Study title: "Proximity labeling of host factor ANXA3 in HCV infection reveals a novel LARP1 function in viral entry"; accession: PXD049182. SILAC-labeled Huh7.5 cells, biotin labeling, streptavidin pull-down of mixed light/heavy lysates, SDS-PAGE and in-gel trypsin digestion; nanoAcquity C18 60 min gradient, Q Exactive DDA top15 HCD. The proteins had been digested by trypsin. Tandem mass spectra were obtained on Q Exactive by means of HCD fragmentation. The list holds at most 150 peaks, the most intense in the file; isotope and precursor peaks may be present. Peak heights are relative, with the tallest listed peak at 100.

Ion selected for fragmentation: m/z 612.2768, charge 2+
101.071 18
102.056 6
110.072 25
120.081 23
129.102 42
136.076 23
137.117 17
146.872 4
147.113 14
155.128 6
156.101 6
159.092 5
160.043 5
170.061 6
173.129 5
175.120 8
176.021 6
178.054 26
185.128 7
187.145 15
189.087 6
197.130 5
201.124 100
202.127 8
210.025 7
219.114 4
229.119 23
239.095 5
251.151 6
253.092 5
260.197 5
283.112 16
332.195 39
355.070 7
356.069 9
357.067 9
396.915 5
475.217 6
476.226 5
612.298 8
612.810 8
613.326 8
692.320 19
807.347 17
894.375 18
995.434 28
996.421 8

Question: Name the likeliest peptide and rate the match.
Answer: DITSDTSGDFR(+10)
Assignment confidence: 0.99

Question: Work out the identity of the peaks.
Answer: 185.13 = y1, 332.20 = y2, 692.32 = y6, 807.35 = y7, 894.38 = y8, 995.43 = y9, 229.12 = b2, 201.12 = a2, 189.09 = internal TS, 120.08 = imm F, 202.13 = a2 iso1

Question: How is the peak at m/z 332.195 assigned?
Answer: Peak at m/z 332.195, assigned y2: the last 2 residues (FR), charge 1+.

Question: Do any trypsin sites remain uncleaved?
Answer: Missed sites: 0.

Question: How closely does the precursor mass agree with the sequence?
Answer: Using the theoretical m/z of 612.2743, one obtains an error of +4.0 ppm.

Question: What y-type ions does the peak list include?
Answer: y1, y2, y6, y7, y8 and y9.